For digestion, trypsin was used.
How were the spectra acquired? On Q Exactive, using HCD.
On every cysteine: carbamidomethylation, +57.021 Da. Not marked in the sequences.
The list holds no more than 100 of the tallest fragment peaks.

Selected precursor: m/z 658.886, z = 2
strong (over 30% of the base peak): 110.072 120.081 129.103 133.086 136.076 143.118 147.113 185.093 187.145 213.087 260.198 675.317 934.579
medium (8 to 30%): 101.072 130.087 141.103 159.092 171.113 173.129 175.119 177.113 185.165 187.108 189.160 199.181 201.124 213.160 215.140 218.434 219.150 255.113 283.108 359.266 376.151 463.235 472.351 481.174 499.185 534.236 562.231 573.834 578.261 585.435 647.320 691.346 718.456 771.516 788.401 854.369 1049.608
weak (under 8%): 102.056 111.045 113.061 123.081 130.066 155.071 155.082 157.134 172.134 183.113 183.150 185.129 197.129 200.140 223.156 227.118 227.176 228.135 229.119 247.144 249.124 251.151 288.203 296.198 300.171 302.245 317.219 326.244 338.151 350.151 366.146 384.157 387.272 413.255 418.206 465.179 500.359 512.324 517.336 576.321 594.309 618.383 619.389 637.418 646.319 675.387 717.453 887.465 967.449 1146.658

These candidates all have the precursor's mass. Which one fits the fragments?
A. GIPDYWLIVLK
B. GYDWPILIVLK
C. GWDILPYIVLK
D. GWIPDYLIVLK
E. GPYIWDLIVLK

The answer is A. Count the b and y ions that match: 11 for A, 5 for B, 4 for C, 5 for D and 6 for E.

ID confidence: 0.99
Peak assignments: {"129.103": "y1-H2O", "130.087": "y1-NH3", "136.076": "imm(Y)", "143.118": "a2", "147.113": "y1", "159.092": "imm(W)", "171.113": "b2", "260.198": "y2", "326.244": "int(LIV)", "359.266": "y3", "376.151": "int(PDY)", "413.255": "int(WLI)", "463.235": "int(YWL)", "465.179": "int(DYW)", "472.351": "y4", "512.324": "int(WLIV)", "562.231": "int(PDYW)", "573.834": "y9^2", "576.321": "int(YWLI)", "578.261": "int(DYWL)", "585.435": "y5", "675.317": "int(PDYWL)", "771.516": "y6", "788.401": "int(PDYWLI)", "934.579": "y7", "1049.608": "y8", "1146.658": "y9"}